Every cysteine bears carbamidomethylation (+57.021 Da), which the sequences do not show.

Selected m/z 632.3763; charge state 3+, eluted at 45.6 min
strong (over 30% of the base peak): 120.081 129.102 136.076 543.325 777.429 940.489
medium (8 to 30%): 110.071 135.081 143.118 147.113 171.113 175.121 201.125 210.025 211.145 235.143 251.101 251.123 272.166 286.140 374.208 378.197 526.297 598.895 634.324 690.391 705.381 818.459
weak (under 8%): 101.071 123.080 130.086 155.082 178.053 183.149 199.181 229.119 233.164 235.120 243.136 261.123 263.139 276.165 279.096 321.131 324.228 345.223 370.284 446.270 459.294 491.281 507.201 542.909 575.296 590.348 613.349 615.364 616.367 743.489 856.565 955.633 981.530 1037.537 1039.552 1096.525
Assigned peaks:
imm. F	120.081
imm. Y	136.076
int. GL-28	143.118
int. PG	155.082
int. GL	171.113
y1	175.121
int. PL-28	183.149
int. PL	211.145
int. YV-28	235.143
int. YS	251.101
int. YV	263.139
y5^2	272.166
y2	276.165
int. PLI	324.228
b3	370.284
y4	446.270
y5-17	526.297
y5	543.325
y6	690.391
y7	777.429
y14-18^2	818.459
b7	856.565
y8	940.489
b8	955.633
y9	1039.552
Call: KLKPLIYVYSFPGLTR
Confidence: 0.99
Modified residues: none
Calculated mass: 1894.1080 Da
Cleavages seen: 9 of 15
Protein's organism: Homo sapiens
Order taken from the database: K1-K3, P4-Y7, G13-L14

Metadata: The sample under study is from Homo sapiens. Part of the Human Proteome Project chromosome-centric effort to find missing proteins in ejaculated human spermatozoa. Sperm proteins were fractionated and analysed by shotgun LC-MS/MS, with candidate missing proteins validated by targeted LC-SRM and antibody-based methods. Sample details: material: ejaculated spermatozoa. The digestion used trypsin. Fragmentation mode: HCD.